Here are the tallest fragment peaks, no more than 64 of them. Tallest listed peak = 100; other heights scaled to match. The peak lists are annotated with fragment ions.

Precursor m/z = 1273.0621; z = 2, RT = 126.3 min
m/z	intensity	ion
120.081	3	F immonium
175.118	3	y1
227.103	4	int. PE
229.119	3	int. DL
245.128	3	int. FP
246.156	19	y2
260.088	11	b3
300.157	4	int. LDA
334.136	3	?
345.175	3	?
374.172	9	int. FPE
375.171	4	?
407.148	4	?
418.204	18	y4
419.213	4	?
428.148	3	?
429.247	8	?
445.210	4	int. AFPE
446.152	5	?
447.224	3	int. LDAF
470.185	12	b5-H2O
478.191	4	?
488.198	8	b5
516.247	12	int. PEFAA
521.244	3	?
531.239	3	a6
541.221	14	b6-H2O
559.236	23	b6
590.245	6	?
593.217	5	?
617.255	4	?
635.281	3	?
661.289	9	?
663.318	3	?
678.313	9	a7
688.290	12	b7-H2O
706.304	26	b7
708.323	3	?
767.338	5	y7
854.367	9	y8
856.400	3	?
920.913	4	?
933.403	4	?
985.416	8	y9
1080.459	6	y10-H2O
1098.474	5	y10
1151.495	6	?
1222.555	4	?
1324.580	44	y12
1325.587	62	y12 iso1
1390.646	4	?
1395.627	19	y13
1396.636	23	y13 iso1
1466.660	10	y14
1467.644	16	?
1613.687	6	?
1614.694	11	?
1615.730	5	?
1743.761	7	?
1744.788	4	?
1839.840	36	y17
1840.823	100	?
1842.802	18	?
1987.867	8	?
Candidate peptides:
#1 SGDLDAFPEFAAPELMSSFDGDAR	99%
Modifications: none
Mass error: -0.7 ppm
Backbone bonds with an ion: 14 of 23
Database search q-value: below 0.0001
Neutral mass: 2544.110 Da
Stretches of unproven order: S1-D3, L4-D5, P8-F10, P13-E14, S18-D20, G21-D22

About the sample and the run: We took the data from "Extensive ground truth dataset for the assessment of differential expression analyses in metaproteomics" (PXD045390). Peptides were produced with trypsin as the protease. Acquisition details: instrument Orbitrap Exploris 480, fragmentation HCD.